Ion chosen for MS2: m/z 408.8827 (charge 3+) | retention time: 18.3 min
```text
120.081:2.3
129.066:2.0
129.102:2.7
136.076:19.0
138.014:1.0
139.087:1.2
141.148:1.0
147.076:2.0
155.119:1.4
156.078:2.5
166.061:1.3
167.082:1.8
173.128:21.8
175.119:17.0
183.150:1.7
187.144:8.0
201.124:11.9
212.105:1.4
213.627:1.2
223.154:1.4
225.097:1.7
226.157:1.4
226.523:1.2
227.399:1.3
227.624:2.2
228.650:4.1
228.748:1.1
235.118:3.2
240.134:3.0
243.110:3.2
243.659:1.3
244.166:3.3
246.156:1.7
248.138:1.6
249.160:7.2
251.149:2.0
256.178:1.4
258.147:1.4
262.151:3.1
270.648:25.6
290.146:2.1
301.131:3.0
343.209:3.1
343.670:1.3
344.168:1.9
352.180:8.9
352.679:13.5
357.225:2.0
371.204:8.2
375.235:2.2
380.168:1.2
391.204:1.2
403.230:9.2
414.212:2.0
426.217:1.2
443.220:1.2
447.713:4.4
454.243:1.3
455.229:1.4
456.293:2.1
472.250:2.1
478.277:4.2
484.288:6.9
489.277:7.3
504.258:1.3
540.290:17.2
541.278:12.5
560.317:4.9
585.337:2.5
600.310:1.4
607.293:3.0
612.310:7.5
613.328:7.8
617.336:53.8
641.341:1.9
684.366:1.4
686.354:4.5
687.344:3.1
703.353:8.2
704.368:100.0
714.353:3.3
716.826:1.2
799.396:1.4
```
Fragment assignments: 175.12 is y1 +R, 246.16 is y2 +A, 343.21 is y3 +P, 213.63 is y4²⁺ +T[Dehydrated], 541.28 is y5 +D, 612.31 is y6 +A, 256.18 is b2 +VR, 371.20 is b3 +D, 484.29 is b4 +I, 613.33 is b5 +E, 684.37 is b6 +A, 799.40 is b7 +D, 120.08 is b2-NH3²⁺, 456.29 is a4, 585.34 is a5
Suggested sequence: VRDIEADT[Dehydrated]PAR
ID confidence: tentative

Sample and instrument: Species listed for the study: Escherichia coli and Saccharomyces cerevisiae. The sample: material: recombinant Trx-Pol32 RBM (aa 248-264) fusion protein expressed in E. coli; treatment: in vitro kinase reaction with TAP-tagged Cka2. Protease: trypsin. Instrument and fragmentation method: Orbitrap Exploris 480, HCD.